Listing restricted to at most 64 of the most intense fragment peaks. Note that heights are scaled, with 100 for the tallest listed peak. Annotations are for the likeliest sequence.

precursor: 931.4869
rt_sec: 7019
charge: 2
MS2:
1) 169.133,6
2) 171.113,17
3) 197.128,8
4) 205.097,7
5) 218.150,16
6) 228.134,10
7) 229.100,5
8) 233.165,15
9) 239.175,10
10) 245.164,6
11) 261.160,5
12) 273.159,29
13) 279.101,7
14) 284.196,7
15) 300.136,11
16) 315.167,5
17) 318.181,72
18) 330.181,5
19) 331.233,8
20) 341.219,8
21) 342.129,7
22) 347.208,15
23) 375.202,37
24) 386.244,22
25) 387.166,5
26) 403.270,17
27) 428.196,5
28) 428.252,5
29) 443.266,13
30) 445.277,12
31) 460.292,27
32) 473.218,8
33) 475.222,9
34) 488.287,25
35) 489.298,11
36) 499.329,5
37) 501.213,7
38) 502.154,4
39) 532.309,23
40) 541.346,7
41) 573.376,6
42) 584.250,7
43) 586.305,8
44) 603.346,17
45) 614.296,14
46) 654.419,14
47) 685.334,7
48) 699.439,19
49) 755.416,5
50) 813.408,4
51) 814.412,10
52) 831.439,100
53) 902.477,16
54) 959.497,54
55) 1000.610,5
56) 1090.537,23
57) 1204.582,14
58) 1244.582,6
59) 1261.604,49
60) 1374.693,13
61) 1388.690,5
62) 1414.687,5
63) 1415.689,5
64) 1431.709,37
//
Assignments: y(2) = 218.150 | y(3) = 331.233 | y(4) = 445.277 | y(5) = 532.309 | y(6) = 603.346 | y(8) = 831.439 | y(9) = 902.477 | y(10) = 959.497 | y(11) = 1090.537 | y(12) = 1204.582 | y(13) = 1261.604 | y(14) = 1374.693 | y(15) = 1431.709 | b(2) = 171.113 | b(3) = 318.181 | b(5) = 488.287 | y(4)-NH3 = 428.252 | y(8)-NH3 = 814.412 | y(13)-NH3 = 1244.582 | y(15)-NH3 = 1414.687 | b(8)-NH3 = 755.416 | a(5) = 460.292 | internal-GF = 205.097 | internal-NL = 228.134 | internal-PM = 229.100 | internal-FI-CO = 233.165 | internal-FI = 261.160 | internal-IGL = 284.196 | internal-APM = 300.136 | internal-SNL = 315.167 | internal-IGLG = 341.219 | internal-GFIG = 375.202 | internal-PMASN = 501.213 | internal-PMASNL = 614.296 | y(15)-NH3+i = 1415.689
Best match: IGFIGLGNMGAPMASNLAK (secure)
Explained intensity: 72% | Precursor neutral mass: 1860.959 Da

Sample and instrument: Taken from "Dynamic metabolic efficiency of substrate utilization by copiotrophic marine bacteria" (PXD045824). Organisms in this study: Alteromonas macleodii and Ruegeria pomeroyi DSS-3. The sample: strain: DSS-3; material: cells; medium: glucose + acetate. For digestion, trypsin was used. Acquisition instrument: Orbitrap Fusion.